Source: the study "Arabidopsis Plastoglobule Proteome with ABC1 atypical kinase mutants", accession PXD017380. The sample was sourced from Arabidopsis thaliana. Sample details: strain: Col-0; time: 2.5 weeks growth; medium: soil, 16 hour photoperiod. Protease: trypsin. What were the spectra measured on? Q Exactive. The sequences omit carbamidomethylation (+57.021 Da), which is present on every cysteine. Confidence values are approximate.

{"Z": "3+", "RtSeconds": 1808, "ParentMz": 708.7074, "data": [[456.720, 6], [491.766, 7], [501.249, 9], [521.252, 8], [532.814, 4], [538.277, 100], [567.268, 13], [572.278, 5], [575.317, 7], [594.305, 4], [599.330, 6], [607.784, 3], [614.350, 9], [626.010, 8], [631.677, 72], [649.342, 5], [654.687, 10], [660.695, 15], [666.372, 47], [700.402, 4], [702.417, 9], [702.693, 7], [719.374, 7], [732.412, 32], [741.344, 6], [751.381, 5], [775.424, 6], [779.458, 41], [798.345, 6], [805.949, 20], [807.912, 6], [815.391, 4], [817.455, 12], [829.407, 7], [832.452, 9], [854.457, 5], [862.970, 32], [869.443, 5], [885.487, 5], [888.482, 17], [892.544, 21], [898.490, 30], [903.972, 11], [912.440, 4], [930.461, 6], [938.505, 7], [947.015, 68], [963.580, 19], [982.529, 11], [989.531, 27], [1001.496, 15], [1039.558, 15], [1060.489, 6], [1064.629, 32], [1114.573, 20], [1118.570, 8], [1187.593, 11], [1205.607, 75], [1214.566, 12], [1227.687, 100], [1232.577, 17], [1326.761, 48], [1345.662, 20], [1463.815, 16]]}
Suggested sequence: SGSPANFHVYTALLKPHER, 0.99
PTMs: none; Molecular formula: C96H146N28O27; Calculated monoisotopic mass: 2123.0912 Da; Backbone bonds with an ion: 14 of 18; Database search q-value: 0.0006; Specificity: one end was not made by the enzyme; Residues the ladder does not order: S1-G2, P16-R19
Peaks accounted for: internal HVYT 501.249, y4-NH3+ 521.252, y9++ 532.814, y4+ 538.277, internal PANFH 567.268, b12-H2O++ 607.784, y10++ 614.350, y16+++ 631.677, y5-NH3+ 649.342, y17+++ 660.695, y5+ 666.372, y12++ 732.412, y6+ 779.458, y13++ 805.949, y14-NH3++ 854.457, y14++ 862.970, y7+ 892.544, y15++ 898.490, y16-NH3++ 938.505, y16++ 947.015, y8+ 963.580, b10+ 1060.489, y9+ 1064.629, b12-H2O+ 1214.566, y10+ 1227.687, b12+ 1232.577, y11+ 1326.761, b13+ 1345.662, y12+ 1463.815